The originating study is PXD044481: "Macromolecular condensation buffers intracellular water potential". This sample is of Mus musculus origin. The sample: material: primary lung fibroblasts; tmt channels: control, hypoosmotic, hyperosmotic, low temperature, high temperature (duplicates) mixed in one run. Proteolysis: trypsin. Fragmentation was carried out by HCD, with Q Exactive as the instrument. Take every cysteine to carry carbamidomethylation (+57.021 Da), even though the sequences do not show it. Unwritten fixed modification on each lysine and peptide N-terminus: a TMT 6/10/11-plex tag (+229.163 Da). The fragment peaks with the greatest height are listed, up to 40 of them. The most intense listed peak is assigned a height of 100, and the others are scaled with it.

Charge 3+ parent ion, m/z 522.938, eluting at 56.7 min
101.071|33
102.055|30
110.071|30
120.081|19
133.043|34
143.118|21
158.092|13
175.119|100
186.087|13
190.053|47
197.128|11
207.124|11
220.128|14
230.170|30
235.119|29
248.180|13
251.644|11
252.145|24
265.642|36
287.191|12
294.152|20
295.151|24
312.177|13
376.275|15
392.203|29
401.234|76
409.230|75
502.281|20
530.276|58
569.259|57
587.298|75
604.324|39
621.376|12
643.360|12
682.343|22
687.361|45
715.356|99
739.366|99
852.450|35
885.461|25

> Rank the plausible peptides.
GNEGQLGICPHR
ID confidence: confident, 99%

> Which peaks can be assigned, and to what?
y1 175.119, y2 312.177, y3 409.230, y4 569.259, y5 682.343, y6 739.366, y7 852.450, b1 287.191, b2 401.234, b3 530.276, b4 587.298, b5 715.356, b7 885.461, y1-NH3 158.092, y2-NH3 295.151, y3-NH3 392.203, a3 502.281, a5 687.361, int GQ 186.087, int PH-CO 207.124, int PH 235.119, imm(Q) 101.071, imm(E) 102.055, imm(H) 110.071, imm(C(cam)) 133.043, tag ion 230.170

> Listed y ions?
y1, y2, y3, y4, y5, y6 and y7.

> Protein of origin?
Soluble scavenger receptor cysteine-rich domain-containing protein SSC5D (Ssc5d, Q8BV57), residues 91 to 102.